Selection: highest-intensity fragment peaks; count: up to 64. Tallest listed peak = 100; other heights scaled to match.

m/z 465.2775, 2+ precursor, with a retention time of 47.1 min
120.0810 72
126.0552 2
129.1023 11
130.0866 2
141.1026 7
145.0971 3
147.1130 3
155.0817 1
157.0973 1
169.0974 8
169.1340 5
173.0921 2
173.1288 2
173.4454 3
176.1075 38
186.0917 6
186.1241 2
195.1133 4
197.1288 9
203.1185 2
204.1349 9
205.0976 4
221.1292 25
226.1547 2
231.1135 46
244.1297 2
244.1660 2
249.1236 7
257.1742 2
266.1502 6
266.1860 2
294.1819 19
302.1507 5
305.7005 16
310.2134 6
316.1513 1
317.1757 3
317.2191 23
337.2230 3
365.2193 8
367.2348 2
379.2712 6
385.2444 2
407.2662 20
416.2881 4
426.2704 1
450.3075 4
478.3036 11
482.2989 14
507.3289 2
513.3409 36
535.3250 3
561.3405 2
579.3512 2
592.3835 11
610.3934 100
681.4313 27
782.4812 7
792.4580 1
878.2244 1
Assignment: FTAPPVLGK (confidence 0.99)
Theoretical neutral mass: 928.5382 Da; Precursor error: +2.4 ppm; Protein match: Nuclear pore complex protein Nup214 (NUP214, P35658); Precursor neutral mass: 928.540 Da; Residues whose order the peaks leave open: none
Peak identities: 120.0810 (F immonium), 129.1023 (y1-H2O), 130.0866 (y1-NH3), 141.1026 (int(AP-CO)), 145.0971 (int(TA-CO)), 147.1130 (y1), 155.0817 (int(TA-H2O)), 169.0974 (int(AP)), 169.1340 (int(PV-CO)), 173.0921 (int(TA)), 186.1241 (y2-H2O), 195.1133 (int(PP)), 197.1288 (int(PV)), 204.1349 (y2), 221.1292 (a2), 231.1135 (b2-H2O), 249.1236 (b2), 257.1742 (y5 2+), 266.1502 (int(APP)), 294.1819 (int(PPV)), 302.1507 (b3-H2O), 305.7005 (y6 2+), 310.2134 (int(PVL)), 317.2191 (y3), 365.2193 (int(APPV)), 367.2348 (int(PVLG)), 407.2662 (int(PPVL)), 416.2881 (y4), 513.3409 (y5), 610.3934 (y6), 681.4313 (y7), 782.4812 (y8)

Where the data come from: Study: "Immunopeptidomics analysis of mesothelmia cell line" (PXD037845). Sample origin: Homo sapiens. The experiment did not involve protease digestion of the sample. These spectra were measured on Orbitrap Fusion.